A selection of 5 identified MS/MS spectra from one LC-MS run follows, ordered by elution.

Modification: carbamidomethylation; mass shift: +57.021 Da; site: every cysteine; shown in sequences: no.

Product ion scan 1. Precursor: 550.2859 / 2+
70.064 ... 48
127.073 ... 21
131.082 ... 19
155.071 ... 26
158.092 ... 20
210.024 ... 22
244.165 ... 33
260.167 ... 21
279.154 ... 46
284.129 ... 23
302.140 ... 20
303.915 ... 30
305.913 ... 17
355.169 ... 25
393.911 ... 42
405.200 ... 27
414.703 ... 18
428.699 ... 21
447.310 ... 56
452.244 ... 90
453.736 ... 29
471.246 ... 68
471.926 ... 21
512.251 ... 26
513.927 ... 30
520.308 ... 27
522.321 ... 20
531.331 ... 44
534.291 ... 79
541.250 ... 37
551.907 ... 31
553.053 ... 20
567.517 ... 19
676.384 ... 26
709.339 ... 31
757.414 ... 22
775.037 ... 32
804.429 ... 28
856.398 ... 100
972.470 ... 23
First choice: SAHRQEFPK
P(correct): 0.98
Runners-up: -
Matched intensity: 28% | Stretches of unproven order: S1-A2, R4-E6, P8-K9
Fragment assignments:
70.064	imm(P)
131.082	a2
244.165	y2
355.169	b6²⁺
428.699	b7²⁺
471.246	y7²⁺
709.339	b6
804.429	y6
856.398	b7

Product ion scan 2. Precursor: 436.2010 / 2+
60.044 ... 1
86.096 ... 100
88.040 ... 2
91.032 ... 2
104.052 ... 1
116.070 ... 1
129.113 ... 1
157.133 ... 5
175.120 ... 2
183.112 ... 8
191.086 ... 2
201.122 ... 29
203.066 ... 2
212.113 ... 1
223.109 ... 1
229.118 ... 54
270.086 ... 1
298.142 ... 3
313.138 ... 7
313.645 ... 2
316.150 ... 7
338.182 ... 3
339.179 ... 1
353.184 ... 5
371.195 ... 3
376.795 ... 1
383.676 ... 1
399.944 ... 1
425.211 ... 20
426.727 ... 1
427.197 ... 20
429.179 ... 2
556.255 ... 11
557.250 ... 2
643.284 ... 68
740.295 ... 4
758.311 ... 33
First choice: LDSMSYR
P(correct): 0.99
Runners-up: -
Matched intensity: 91% | Stretches of unproven order: none
Fragment assignments:
60.044	imm(S)
86.096	imm(L/I)
88.040	imm(D)
104.052	imm(M)
129.113	imm(R)
175.120	y1
201.122	a2
203.066	int. DS
229.118	b2
298.142	b3-H2O
313.138	y5-H2O²⁺
316.150	b3
338.182	y2
425.211	y3
427.197	prec-H2O²⁺
429.179	b4-H2O
556.255	y4
643.284	y5
740.295	y6-H2O
758.311	y6

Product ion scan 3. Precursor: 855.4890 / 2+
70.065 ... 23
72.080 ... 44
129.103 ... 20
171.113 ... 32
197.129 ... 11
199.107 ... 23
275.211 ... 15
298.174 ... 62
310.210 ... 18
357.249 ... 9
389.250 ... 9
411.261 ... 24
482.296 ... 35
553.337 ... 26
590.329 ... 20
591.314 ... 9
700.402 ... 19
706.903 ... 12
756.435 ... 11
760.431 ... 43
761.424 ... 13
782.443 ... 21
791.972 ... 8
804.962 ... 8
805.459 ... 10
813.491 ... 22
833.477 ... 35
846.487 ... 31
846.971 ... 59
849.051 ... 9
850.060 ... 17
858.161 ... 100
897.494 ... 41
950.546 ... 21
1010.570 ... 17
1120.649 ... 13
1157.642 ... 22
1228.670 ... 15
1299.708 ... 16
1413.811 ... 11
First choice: TPVLAAFLHGISNNKK
P(correct): 0.99
Runners-up: -
Matched intensity: 78% | Stretches of unproven order: G10-I11, S12-N13
Fragment assignments:
70.065	imm(P)
72.080	imm(V)
129.103	y1-H2O
171.113	a2
197.129	int. PV
199.107	b2
275.211	y2
298.174	b3
310.210	int. PVL
389.250	y3
411.261	b4
482.296	b5
553.337	b6
590.329	y5
700.402	b7
706.903	y13²⁺
756.435	y14²⁺
760.431	y7
782.443	b15²⁺
804.962	y15²⁺
805.459	y15²⁺ M+1
813.491	b8
846.487	prec-H2O²⁺
846.971	prec-NH3²⁺
897.494	y8
950.546	b9
1010.570	y9
1120.649	b11
1157.642	y10
1228.670	y11
1299.708	y12

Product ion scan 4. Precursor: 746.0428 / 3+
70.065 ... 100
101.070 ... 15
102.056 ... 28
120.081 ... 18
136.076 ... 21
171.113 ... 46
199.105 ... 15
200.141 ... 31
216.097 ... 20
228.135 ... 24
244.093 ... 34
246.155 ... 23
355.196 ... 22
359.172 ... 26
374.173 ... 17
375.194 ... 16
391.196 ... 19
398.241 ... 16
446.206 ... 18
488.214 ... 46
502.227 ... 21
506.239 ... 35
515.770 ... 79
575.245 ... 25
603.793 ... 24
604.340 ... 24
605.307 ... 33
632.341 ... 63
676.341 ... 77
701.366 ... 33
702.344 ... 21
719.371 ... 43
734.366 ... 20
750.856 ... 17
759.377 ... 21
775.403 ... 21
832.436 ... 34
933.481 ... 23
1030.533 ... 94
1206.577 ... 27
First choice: QVYQISPFNEPTGVAVMEAR
P(correct): 0.99
Runners-up: -
Matched intensity: 93% | Stretches of unproven order: Q1-V2, Q4-I5, P7-E10, A19-R20
Fragment assignments:
70.065	imm(P)
101.070	a1
102.056	imm(E)
120.081	imm(F)
136.076	imm(Y)
171.113	int. VA
199.105	int. PT
200.141	a2
216.097	int. NE-CO
228.135	b2
244.093	int. NE
246.155	y2
355.196	int. PTGV
359.172	int. PFN
374.173	b3-NH3
375.194	y3
391.196	b3
446.206	int. SPFN
488.214	int. PFNE
502.227	b4-NH3
506.239	y4
515.770	y10²⁺
604.340	a5
605.307	y5
632.341	b5
676.341	y6
701.366	b6-H2O
702.344	b6-NH3
719.371	b6
750.856	y14-NH3²⁺
759.377	y14²⁺
775.403	y7
832.436	y8
933.481	y9
1030.533	y10
1206.577	b10

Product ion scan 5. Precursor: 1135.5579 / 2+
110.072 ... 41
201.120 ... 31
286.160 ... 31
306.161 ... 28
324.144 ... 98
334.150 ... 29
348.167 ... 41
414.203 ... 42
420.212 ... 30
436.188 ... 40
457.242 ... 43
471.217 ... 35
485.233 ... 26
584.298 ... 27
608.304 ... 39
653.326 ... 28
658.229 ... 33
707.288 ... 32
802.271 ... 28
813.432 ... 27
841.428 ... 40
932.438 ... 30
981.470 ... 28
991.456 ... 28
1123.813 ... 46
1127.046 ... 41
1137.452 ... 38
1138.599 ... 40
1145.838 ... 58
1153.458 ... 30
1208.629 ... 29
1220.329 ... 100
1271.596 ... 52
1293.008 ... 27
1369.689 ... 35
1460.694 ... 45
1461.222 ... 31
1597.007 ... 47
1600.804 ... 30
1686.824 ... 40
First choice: HWFLSAVCAAGATDTFQFLK
P(correct): 0.90
Runners-up: -
Matched intensity: 28% | Stretches of unproven order: H1-W2, S5-V7, C8-A12, T13-Q17, F18-K20
Fragment assignments:
110.072	imm(H)
324.144	b2
471.217	b3
584.298	b4
653.326	b5-H2O
841.428	b7
932.438	b17²⁺
1127.046	prec-NH3²⁺
1271.596	b12
1686.824	y16

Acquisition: Proteins were digested with trypsin. Peptides were fragmented with CID.